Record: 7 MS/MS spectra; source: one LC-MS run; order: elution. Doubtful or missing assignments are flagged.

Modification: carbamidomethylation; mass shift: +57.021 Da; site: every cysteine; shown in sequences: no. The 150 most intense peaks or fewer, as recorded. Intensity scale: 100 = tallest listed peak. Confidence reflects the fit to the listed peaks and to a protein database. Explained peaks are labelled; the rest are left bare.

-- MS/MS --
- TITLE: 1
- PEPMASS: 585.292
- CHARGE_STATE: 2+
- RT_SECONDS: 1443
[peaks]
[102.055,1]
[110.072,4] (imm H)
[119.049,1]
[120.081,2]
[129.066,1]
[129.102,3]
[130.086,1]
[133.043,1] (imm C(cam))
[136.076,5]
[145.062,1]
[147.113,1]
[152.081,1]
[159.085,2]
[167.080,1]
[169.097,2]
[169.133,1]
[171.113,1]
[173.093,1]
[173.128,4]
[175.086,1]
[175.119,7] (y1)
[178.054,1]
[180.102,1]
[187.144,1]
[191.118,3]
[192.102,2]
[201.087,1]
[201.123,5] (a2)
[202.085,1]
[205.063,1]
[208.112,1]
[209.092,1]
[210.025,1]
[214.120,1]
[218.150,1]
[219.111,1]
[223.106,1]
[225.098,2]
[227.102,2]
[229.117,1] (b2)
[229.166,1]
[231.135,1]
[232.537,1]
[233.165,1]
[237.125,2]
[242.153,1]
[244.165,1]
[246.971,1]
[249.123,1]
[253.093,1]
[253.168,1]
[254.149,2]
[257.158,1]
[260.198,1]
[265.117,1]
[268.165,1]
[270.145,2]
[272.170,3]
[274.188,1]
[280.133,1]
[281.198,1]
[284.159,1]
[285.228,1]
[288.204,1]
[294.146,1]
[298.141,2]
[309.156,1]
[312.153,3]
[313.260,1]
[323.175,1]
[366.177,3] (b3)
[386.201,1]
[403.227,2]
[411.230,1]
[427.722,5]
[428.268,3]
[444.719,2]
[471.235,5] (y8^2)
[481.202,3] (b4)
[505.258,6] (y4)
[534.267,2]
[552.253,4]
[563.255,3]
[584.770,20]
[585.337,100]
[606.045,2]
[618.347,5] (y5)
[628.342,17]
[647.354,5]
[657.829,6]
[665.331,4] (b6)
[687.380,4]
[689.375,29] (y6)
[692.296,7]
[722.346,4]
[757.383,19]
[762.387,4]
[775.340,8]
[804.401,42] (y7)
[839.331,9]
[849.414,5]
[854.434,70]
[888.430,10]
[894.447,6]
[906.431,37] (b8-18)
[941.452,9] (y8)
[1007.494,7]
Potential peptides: {"[+27.9949]-SLHDAICVAR": "medium, 75%", "S[+27.9949]LHDAICVAR": "very low, 5%"}
Too few site-determining ions to place the modification firmly.

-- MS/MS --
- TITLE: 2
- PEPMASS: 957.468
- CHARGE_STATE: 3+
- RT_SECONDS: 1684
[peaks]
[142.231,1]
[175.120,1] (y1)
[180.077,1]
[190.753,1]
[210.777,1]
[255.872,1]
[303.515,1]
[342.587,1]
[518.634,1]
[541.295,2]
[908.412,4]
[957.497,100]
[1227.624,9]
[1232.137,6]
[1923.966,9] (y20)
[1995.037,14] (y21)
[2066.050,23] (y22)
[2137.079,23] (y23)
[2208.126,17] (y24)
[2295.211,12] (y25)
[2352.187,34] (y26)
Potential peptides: {"VSDDTGSAAAAAAAATASDSTPTPVAPSRPR via the M+1 peak": "low, 60%"}

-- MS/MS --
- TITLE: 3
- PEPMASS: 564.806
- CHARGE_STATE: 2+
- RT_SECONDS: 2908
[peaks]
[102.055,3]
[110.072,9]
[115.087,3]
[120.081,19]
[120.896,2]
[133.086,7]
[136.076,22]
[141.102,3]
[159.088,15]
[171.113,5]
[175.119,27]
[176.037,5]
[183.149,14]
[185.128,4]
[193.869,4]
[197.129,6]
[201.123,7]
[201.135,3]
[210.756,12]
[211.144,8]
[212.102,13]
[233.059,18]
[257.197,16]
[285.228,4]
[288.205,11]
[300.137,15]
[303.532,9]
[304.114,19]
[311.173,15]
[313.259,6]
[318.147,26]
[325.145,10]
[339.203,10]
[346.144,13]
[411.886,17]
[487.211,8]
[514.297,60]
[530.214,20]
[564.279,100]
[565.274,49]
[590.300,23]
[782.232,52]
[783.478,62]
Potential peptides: no peptide assigned

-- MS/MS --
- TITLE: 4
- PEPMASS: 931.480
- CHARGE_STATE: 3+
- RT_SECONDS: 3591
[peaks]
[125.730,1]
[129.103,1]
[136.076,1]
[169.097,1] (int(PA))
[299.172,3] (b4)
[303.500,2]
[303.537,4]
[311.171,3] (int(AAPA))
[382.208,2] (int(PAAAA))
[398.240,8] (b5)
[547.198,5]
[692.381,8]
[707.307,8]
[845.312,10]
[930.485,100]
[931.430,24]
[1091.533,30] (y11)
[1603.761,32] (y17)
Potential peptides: {"GAVAVVPAAPAAAAAPSDGGVALSLASDDSGR via the M+1 peak": "low, 60%"}

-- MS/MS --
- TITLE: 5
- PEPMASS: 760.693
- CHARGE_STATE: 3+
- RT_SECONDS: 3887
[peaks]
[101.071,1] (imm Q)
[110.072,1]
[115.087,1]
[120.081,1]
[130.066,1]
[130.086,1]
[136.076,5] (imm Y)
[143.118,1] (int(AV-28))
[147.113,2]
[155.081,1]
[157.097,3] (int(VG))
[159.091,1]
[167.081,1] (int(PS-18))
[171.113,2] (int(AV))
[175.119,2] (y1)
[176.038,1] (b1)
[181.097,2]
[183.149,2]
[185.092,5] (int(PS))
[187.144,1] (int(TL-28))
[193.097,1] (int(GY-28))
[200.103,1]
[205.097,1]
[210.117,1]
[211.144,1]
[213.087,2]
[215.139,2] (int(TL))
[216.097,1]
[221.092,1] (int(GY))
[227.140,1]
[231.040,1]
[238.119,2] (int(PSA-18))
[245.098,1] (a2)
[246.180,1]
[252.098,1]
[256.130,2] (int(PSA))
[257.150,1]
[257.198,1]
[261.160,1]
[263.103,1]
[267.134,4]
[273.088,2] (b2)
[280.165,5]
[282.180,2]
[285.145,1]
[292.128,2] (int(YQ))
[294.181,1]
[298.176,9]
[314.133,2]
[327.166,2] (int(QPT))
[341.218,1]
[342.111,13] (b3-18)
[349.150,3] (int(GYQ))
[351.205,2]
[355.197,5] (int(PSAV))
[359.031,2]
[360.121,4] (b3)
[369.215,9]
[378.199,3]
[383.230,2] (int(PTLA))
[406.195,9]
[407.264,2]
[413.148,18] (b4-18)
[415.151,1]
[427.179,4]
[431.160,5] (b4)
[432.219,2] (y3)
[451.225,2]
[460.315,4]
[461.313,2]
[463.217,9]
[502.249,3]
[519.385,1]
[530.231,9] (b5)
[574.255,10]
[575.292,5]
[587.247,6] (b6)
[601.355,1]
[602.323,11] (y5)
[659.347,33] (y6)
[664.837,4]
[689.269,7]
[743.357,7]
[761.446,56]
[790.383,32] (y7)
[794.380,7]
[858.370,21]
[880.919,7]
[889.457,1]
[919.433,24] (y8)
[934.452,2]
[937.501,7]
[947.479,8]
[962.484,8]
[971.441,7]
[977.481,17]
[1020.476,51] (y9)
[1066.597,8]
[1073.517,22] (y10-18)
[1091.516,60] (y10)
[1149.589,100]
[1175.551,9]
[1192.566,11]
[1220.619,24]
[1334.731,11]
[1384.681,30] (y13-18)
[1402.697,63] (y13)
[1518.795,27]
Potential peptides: {"[+27.9949]-M[+15.9949]PSAVGYQPTLATEMGGLQER": "fairly high, 90%"}
PTMs: formylation on the N-terminus and oxidation on M1
Calculated monoisotopic mass: 2279.0562 Da
Stretches of unproven order: Y7-Q8, P9-L11, G17-L18, Q19-E20

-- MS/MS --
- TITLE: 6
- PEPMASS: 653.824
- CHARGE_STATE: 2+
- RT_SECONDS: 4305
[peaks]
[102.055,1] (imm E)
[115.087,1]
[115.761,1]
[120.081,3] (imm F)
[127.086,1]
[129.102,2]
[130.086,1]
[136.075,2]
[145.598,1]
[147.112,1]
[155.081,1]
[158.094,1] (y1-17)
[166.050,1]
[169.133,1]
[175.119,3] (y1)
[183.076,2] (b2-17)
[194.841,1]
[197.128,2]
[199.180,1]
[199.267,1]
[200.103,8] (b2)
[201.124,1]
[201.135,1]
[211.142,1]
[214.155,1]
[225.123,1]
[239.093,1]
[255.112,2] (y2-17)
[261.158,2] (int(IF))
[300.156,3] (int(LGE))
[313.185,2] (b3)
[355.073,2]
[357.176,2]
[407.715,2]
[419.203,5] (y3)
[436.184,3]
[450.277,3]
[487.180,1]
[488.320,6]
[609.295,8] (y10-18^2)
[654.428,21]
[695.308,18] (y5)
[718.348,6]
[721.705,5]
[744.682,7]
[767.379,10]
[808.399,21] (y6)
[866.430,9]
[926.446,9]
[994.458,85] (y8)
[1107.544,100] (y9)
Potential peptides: {"AQLGEIFEFD[-18.0106]R": "fairly high, 90%"}
PTMs: dehydration on D10
Calculated monoisotopic mass: 1305.6354 Da
Stretches of unproven order: A1-Q2, G4-E5, F7-E8, F9-D10

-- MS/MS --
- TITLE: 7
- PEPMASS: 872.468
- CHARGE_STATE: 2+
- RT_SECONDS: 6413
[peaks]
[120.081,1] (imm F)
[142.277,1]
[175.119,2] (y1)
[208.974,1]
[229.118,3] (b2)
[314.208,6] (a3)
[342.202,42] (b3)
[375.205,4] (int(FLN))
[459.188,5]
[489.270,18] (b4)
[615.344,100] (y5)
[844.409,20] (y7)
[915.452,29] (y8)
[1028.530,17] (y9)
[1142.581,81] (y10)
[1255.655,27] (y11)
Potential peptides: {"[+27.9949]-TVLFLNLANDPTIER": "fairly high, 90%"}
PTMs: formylation on the N-terminus
Calculated monoisotopic mass: 1742.9203 Da
Stretches of unproven order: T1-V2, N9-D10, P11-E14

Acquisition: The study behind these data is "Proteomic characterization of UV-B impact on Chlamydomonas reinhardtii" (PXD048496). The sample is from Chlamydomonas reinhardtii. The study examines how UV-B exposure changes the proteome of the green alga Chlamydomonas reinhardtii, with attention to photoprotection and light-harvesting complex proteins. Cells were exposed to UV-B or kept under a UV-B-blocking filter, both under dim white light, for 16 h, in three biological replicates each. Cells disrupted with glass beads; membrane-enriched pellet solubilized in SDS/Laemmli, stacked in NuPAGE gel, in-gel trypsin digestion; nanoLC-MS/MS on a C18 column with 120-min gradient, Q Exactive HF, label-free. Digest: trypsin. Instrument of acquisition: Q Exactive HF.